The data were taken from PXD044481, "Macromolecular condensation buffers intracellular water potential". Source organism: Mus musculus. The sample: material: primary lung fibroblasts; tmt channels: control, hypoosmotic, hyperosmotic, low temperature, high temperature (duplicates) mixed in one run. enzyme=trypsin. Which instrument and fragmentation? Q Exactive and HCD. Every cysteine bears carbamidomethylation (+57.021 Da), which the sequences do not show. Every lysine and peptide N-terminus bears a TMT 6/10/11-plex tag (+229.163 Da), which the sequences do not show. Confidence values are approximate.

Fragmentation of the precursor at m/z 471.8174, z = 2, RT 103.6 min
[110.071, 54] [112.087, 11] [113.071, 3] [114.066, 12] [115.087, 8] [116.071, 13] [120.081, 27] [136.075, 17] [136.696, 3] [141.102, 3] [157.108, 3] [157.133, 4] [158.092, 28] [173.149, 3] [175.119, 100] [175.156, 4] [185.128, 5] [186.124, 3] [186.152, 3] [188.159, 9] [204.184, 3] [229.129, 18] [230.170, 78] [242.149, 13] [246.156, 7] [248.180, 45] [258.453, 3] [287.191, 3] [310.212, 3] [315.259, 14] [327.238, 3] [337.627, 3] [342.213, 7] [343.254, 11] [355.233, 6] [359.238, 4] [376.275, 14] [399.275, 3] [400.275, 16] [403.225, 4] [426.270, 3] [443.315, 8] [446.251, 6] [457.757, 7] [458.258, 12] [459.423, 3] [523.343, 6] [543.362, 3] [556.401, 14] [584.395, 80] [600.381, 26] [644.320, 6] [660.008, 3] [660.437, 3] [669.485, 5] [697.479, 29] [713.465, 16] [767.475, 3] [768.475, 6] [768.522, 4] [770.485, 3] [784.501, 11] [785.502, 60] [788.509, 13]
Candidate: LGALLAR, probable
Precursor mass error: -2.4 ppm
Share of listed intensity explained: 54%
Bonds covered: 5 of 6
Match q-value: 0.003
Observed mass: 941.620 Da
Annotated peaks: 112.087 = imm. R-NH3 | 157.108 = y1-H2O | 158.092 = y1-NH3 | 175.119 = y1 | 229.129 = y2-NH3 | 230.170 = tag ion | 242.149 = int GAL | 246.156 = y2 | 315.259 = a1 | 342.213 = y3-NH3 | 343.254 = b1 | 355.233 = int GALL | 359.238 = y3 | 400.275 = b2 | 443.315 = a3 | 543.362 = y5 | 556.401 = a4 | 584.395 = b4 | 600.381 = y6 | 669.485 = a5 | 697.479 = b5 | 768.522 = b6